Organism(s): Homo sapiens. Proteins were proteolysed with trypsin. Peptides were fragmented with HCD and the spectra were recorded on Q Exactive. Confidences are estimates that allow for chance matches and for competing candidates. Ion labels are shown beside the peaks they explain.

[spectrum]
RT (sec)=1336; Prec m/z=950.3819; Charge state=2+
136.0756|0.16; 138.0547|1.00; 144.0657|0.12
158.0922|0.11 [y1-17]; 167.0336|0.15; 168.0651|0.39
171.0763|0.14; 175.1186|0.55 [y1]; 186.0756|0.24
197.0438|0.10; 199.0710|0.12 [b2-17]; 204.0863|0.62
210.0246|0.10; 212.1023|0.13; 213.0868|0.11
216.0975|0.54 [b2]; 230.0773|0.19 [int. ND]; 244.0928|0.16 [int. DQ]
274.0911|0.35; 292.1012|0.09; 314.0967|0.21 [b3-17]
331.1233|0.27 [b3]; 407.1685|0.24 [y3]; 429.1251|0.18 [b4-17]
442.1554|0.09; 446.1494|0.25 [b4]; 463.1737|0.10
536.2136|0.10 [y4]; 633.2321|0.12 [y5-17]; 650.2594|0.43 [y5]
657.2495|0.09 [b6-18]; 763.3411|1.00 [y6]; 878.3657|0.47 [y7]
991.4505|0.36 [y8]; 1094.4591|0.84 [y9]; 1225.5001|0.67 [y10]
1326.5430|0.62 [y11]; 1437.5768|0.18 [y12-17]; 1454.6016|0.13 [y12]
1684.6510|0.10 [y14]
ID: TNDDQTMCLDINECER (almost certain, 99%)
Mods: none
Molecular formula: C72H118N22O32S3
Calculated monoisotopic mass: 1898.7445 Da
Share of listed intensity explained: 67%
Cleavages seen: 13 of 15
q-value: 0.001
Taxon: Homo sapiens
Measured neutral mass: 1898.749 Da